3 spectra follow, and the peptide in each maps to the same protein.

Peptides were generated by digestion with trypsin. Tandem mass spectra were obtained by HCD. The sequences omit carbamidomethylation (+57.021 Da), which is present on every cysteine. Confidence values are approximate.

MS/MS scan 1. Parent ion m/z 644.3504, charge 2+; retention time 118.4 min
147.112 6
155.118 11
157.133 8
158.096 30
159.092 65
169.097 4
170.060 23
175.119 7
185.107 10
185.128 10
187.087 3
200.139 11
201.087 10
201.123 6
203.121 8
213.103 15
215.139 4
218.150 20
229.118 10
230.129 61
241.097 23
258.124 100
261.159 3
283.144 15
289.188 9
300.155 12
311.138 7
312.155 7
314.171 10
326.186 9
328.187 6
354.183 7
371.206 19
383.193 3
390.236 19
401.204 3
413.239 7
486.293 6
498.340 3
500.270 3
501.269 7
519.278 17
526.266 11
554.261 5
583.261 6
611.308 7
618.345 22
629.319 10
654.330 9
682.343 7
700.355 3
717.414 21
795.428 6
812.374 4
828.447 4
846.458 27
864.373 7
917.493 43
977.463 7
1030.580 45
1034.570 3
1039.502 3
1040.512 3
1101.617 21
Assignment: WALAEVVETAKA - 0.99
Ions assigned: b(2) (258.12), imm W (159.09), a(2) (230.13), y(10) (1030.58), y(9) (917.49), y(8) (846.46), y(6) (618.35), y(7) (717.41), y(11) (1101.62), y(2) (218.15), y(4) (390.24), b(3) (371.21), y(5) (519.28), int(AEV) (300.16), y(2)-H2O (200.14), int(AL) (185.13), int(EV) (229.12), int(AE) (201.09), int(LAE) (314.17), y(3) (289.19), int(AL-CO) (157.13), y(5)-H2O (501.27), int(LAEV) (413.24), y(2)-NH3 (201.12), int(EVV) (328.19), y(8)-H2O (828.45), int(VETA) (401.20)

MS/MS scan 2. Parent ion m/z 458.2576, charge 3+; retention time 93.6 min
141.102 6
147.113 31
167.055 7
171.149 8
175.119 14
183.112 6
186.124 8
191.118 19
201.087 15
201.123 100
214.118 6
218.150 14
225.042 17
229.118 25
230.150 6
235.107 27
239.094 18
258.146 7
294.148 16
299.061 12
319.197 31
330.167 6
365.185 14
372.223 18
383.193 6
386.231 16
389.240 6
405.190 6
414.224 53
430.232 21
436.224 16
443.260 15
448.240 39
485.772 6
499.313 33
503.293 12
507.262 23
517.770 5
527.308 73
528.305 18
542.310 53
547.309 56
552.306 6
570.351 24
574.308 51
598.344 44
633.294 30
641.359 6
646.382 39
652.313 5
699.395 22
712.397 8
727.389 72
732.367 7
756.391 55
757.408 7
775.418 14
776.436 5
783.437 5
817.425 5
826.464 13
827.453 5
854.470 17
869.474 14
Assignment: RWALAEVVETAK - 0.99
Ions assigned: y(2)-NH3 (201.12), b(4) (527.31), b(6) (727.39), y(5) (547.31), b(3) (414.22), b(5) (598.34), y(4) (448.24), y(6) (646.38), a(4) (499.31), y(1) (147.11), y(3) (319.20), int(EV) (229.12), a(5) (570.35), a(6) (699.40), y(4)-H2O (430.23), a(3) (386.23), int(AE) (201.09), y(7) (775.42), y(2) (218.15), b(7) (826.46), y(7)-H2O (757.41), int(VET) (330.17)

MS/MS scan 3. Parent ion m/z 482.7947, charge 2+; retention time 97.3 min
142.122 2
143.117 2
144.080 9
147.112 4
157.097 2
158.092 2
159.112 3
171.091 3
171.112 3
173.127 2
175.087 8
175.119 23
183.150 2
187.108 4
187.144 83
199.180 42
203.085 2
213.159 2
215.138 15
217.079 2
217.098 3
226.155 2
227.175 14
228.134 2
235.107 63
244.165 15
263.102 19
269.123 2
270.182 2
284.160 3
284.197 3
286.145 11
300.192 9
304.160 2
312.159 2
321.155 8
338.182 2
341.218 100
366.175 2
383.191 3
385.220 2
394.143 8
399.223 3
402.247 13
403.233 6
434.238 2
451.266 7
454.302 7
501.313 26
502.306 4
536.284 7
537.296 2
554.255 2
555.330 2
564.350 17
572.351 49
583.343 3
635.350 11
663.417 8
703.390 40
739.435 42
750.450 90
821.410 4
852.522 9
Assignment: TISVLIYR - 0.99
Ions assigned: y(6) (750.45), a(2) (187.14), y(1) (175.12), y(4) (564.35), b(2) (215.14), int(ISV) (300.19), y(5) (663.42), y(2)-NH3 (321.16), y(3) (451.27), b(3)-H2O (284.16), y(2) (338.18), y(1)-NH3 (158.09), y(3)-NH3 (434.24)
Apparently also in the isolation window: DFMAVVQR, 2+, precursor 483.25. Ions: b(2) (263.10), b(3) (394.14), y(3) (402.25), y(4) (501.31), y(5) (572.35), y(6) (703.39)

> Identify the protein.
Small ribosomal subunit protein uS17 (rpsQ, Q6MJ23, Bdellovibrio bacteriovorus).

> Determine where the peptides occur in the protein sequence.
TISVLIYR (25-32), RWALAEVVETAK (77-88), WALAEVVETAKA (78-89).

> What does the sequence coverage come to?
24% coverage, from 21 of 89 residues.